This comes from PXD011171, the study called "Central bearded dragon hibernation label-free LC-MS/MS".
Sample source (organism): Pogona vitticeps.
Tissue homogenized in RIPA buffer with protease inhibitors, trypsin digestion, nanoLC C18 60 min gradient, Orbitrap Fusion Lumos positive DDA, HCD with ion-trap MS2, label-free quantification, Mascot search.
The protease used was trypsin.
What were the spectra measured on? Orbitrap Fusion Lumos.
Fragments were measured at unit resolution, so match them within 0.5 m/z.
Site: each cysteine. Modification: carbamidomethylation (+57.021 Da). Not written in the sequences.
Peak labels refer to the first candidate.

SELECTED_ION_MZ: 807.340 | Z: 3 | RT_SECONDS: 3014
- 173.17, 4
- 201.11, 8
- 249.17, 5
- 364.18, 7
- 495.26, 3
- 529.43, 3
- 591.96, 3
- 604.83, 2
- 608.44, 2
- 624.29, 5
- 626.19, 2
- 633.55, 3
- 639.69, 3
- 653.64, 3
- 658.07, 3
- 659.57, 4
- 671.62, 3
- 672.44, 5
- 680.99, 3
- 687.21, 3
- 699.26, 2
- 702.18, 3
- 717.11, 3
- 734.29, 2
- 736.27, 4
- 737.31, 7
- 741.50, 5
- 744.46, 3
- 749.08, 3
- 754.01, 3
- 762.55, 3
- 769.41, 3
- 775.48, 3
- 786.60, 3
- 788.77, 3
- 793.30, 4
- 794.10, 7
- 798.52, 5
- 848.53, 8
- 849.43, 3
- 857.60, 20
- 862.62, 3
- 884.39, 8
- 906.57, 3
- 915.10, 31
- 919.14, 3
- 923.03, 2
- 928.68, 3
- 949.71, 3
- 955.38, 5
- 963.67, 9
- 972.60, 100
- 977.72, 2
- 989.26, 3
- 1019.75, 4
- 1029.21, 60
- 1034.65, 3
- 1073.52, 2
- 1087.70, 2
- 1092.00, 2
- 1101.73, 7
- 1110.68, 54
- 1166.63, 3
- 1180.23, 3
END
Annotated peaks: y3 at 495.26, y4 at 624.29, y5 at 737.31, y6 at 884.39, y7 at 955.38, y9²⁺ at 591.96, y13²⁺ at 857.60, y14²⁺ at 915.10, y15²⁺ at 972.60, y16²⁺ at 1029.21, y17²⁺ at 1110.68, b2 at 201.11, b3 at 364.18, b16²⁺ at 963.67, y13-H2O²⁺ at 848.53, a2 at 173.17
Matches:
* AEYIDDQNECRAAFLECCR 0.99
Calculated monoisotopic mass: 2418.9991 Da
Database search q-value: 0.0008
Species: Pogona vitticeps
Neutral mass: 2418.998 Da
Order taken from the database: A1-E2, Q7-C10, R11-A12, C17-R19